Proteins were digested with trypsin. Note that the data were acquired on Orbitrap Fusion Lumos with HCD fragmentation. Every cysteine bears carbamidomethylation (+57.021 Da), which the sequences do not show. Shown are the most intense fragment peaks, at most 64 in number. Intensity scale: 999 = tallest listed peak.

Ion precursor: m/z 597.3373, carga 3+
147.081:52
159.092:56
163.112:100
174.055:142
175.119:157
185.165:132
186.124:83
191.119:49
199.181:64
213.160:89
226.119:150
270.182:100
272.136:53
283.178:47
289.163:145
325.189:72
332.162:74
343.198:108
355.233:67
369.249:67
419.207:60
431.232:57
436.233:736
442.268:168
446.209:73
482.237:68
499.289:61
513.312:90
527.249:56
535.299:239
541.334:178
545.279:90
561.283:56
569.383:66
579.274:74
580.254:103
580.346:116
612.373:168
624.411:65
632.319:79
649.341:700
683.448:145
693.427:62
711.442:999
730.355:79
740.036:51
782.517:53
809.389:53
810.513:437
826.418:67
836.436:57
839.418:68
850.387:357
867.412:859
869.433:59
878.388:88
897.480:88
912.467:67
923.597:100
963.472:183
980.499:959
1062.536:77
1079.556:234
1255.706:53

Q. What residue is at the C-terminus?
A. Residue: arginine (R).

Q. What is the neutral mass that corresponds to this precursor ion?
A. 1788.990 Da, the result of (m/z minus 1.00728) times 3.

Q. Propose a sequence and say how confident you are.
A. DKVVVGIVLW[Dioxidation]NVFNR
Chance of being right: 90%

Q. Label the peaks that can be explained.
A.
175.119: y1
289.163: y2
436.233: y3
535.299: y4
649.341: y5
867.412: y6
980.499: y7
1079.556: y8
343.198: b3
442.268: b4
541.334: b5
711.442: b7
810.513: b8
923.597: b9
1255.706: b11
272.136: y2-NH3
419.207: y3-NH3
632.319: y5-NH3
850.387: y6-NH3
963.472: y7-NH3
482.237: y7-NH3^2
1062.536: y8-NH3
226.119: b2-H2O
325.189: b3-H2O
580.346: b6-H2O
693.427: b7-H2O
683.448: a7
782.517: a8
185.165: internal IV-CO
213.160: internal IV
270.182: internal VGI
332.162: internal LW[Dioxidation]
355.233: internal VVVG
369.249: internal VVGI
431.232: internal VLW[Dioxidation]
159.092: immonium W

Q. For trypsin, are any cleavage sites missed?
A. 1, on the C-terminal side of K2.